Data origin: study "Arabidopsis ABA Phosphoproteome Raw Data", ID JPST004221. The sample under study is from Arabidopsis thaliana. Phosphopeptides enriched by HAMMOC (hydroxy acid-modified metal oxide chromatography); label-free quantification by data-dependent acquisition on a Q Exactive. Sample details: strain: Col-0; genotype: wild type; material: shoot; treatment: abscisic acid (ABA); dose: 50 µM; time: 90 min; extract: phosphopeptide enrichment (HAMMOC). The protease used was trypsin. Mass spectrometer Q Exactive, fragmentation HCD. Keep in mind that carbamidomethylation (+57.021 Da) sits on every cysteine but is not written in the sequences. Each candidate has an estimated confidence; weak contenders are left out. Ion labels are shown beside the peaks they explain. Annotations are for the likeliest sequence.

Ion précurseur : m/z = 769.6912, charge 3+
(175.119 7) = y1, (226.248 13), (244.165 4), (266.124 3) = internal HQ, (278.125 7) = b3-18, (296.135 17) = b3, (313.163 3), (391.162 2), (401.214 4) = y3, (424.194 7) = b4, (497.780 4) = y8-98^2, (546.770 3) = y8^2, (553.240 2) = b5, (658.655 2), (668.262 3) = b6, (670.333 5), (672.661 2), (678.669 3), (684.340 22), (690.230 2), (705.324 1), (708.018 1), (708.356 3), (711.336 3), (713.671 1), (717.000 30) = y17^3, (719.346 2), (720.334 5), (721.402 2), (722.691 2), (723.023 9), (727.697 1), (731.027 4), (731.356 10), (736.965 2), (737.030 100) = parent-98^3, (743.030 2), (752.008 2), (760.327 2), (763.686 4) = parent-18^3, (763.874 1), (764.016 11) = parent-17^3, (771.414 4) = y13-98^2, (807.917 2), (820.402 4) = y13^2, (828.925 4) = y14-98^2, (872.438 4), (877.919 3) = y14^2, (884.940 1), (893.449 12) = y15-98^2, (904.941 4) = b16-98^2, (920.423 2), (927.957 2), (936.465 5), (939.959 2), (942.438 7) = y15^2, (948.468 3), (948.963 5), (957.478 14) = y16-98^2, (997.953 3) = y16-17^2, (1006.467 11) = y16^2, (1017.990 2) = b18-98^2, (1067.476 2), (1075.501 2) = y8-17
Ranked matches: {"SAHQEDAFSLETRPRT[Phospho]PER": 0.75, "SAHQEDAFSLET[Phospho]RPRTPER": 0.15}
The site of the modification is ambiguous.
Precursor neutral mass: 2306.052 Da